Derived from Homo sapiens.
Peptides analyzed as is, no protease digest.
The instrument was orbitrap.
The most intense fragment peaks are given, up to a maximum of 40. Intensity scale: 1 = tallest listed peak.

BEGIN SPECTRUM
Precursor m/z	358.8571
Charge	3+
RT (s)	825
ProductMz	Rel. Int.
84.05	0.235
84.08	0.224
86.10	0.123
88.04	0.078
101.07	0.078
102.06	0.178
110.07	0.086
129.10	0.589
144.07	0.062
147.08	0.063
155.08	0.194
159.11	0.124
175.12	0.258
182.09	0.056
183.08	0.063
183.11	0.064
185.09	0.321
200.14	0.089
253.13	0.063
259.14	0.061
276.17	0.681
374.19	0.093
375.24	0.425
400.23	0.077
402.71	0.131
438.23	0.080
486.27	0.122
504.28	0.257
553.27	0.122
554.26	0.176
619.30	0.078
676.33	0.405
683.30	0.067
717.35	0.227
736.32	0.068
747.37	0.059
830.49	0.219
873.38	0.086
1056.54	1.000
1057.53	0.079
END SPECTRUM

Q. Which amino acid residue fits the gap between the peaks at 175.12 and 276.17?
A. gap=101.05; residue=threonine (T); residue mass=101.05

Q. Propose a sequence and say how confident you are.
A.
1. QAAKGDEVTR (0.99)

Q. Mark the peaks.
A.
m/z 84.05: imm(E-H2O)
m/z 84.08: imm(K-NH3)
m/z 88.04: imm(D)
m/z 101.07: a1
m/z 102.06: imm(E)
m/z 175.12: y1
m/z 182.09: b2-H2O
m/z 183.08: b2-NH3
m/z 200.14: internal-AK
m/z 253.13: b3-H2O
m/z 259.14: y2-NH3
m/z 276.17: y2
m/z 375.24: y3
m/z 402.71: y7++
m/z 438.23: y8++
m/z 486.27: y4-H2O
m/z 504.28: y4
m/z 553.27: b6-H2O
m/z 554.26: b6-NH3
m/z 676.33: y6
m/z 683.30: b7-NH3